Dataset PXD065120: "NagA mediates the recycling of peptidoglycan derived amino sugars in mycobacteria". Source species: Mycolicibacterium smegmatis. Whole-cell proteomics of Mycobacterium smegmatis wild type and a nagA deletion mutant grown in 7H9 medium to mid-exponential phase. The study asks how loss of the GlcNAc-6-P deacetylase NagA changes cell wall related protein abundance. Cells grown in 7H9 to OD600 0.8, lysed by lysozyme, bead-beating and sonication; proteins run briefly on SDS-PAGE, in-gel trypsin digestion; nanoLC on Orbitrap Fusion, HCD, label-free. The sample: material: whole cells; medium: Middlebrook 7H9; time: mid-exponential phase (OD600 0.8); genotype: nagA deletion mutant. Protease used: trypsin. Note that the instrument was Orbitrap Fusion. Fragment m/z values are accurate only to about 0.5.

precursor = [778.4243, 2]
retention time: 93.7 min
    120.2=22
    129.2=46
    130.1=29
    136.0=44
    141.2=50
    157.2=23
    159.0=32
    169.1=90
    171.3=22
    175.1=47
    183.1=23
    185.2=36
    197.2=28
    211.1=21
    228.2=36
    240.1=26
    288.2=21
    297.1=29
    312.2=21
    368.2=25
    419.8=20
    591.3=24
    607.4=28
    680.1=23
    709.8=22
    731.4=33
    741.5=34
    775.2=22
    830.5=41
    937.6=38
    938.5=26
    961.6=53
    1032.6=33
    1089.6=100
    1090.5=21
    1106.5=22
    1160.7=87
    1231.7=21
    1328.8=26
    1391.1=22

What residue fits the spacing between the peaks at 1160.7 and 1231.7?
With a residue mass of 71.0, alanine (A) matches the gap of 71.0.

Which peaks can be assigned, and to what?
175.1 y1, 731.4 y6, 830.5 y7, 961.6 y8, 1032.6 y9, 1089.6 y10, 1160.7 y11, 1231.7 y12, 1328.8 y13, 228.2 b2, 157.2 y1-H2O, 607.4 y12-H2O^2+, 211.1 b2-NH3, 297.1 a3, 368.2 a4, 159.0 imm W, 1090.5 y10 13C

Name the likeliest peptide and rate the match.
LNPAAGAMVSALWVR (near certain)

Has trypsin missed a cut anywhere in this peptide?
Zero missed sites.

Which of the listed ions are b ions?
b2.

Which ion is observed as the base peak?
The peak at m/z 1089.6 is assigned to y10, which represents the last 10 residues (GAMVSALWVR), charge 1+.

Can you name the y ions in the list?
y1, y6, y7, y8, y9, y10, y11, y12 and y13.